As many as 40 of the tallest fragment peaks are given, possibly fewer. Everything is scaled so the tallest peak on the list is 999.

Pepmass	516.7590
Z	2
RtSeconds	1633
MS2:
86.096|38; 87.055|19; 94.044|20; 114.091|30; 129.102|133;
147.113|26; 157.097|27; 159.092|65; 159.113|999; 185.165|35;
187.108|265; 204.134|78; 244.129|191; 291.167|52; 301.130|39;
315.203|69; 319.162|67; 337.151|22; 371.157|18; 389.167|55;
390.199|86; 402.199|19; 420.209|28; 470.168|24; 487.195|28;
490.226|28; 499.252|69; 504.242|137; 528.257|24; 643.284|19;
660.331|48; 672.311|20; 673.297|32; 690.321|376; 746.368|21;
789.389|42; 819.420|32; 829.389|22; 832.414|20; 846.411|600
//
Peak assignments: immonium N = 87.055, y1-H2O = 129.102, y1 = 147.113, internal VG = 157.097, immonium W = 159.092, a2 = 159.113, b2 = 187.108, y2 = 204.134, b3 = 244.129, internal WN = 301.130, y3 = 319.162, y6-NH3++ = 337.151, y4 = 390.199, internal WNAD = 487.195, y5 = 504.242, y6-H2O = 672.311, y6-NH3 = 673.297, y6 = 690.321, y7 = 789.389, b8 = 829.389, y8 = 846.411
Top candidate: SVGVWNADGK
P(correct): 99%
Molecular formula: C45H69N13O15 | Explained intensity: 83%

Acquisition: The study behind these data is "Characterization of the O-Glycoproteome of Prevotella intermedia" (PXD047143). The sample material stems from Prevotella intermedia ATCC 25611 = DSM 20706. Experimental condition: strain: ATCC 25611. The digesting enzyme was trypsin. Instrument and fragmentation method: Orbitrap Fusion Lumos, HCD.